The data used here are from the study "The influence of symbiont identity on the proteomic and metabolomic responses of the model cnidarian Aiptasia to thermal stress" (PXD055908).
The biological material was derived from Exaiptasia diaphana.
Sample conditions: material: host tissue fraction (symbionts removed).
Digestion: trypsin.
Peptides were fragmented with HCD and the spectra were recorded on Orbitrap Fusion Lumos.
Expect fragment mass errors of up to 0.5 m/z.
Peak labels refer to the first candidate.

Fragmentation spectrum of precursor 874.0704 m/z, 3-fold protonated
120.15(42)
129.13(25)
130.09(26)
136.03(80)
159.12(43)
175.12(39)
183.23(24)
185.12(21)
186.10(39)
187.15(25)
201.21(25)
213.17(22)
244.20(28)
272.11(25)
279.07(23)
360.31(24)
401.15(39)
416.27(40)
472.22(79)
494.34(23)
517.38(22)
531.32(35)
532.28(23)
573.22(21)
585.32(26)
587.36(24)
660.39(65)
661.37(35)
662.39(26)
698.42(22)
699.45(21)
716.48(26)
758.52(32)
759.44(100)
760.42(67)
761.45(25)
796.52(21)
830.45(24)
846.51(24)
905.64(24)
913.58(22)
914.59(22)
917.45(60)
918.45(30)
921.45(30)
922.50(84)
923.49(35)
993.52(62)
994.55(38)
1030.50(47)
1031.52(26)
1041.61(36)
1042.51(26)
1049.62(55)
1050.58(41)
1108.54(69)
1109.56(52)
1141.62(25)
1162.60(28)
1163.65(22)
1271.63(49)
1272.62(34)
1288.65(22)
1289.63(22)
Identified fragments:
ion	m/z
imm F	120.15
imm Y	136.03
imm W	159.12
y1	175.12
b2	186.10
y3	416.27
y4	531.32
y5	660.39
y5+i	661.37
y6	759.44
y14-H2O^2	905.64
b9	921.45
y7	922.50
y7+i	923.49
y8	993.52
y8+i	994.55
y9	1108.54
y9+i	1109.56
y10	1271.63
y10+i	1272.62
Potential peptides: {"ANFSSTANQWEIYDAYVEDLQR": "99%"}
Modifications: none | Chemical formula: C116H166N30O40 | Precursor error: +0.6 ppm | Intensity explained: 43% | Taxon: Exaiptasia diaphana | Stretches of unproven order: A1-N2, F3-Q9, W10-I12, L20-Q21